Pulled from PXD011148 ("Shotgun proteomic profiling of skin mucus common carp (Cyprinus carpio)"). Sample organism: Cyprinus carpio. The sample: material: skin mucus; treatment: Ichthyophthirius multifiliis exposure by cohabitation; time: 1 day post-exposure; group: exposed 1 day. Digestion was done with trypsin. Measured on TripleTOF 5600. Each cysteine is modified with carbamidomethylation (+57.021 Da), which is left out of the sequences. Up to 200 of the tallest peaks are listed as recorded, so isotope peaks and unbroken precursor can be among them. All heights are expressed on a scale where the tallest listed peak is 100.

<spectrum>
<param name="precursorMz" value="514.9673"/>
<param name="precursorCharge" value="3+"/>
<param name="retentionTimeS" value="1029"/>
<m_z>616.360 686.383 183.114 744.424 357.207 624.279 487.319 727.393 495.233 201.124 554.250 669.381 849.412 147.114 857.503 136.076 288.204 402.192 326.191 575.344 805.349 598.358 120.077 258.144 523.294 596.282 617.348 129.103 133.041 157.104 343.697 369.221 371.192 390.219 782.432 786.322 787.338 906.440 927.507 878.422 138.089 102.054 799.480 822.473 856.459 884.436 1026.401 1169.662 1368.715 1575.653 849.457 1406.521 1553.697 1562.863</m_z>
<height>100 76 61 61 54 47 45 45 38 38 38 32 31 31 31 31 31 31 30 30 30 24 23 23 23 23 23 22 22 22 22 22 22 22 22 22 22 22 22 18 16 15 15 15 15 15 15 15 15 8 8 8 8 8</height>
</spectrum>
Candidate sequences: {"KKAETQLQELQVK": 0.99}
PTMs: none
Calculated mass: 1541.8777 Da
Mass error: +1.5 ppm
Bonds covered: 7 of 12
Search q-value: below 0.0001
Neutral mass: 1541.880 Da
Residues whose order the peaks leave open: A3-Q6, Q11-V12
Ions assigned: y_5 at 616.360, b_6 at 686.383, y_6 at 744.424, y_3-NH3 at 357.207, y_4 at 487.319, y_6-NH3 at 727.393, y_1 at 147.114, y_7 at 857.503, y_5-H2O at 598.358, b_2²⁺ at 129.103, b_6²⁺ at 343.697, internal LQE at 371.192, b_7-NH3 at 782.432, b_8 at 927.507, Imm-E at 102.054, b_7 at 799.480, b_10 at 1169.662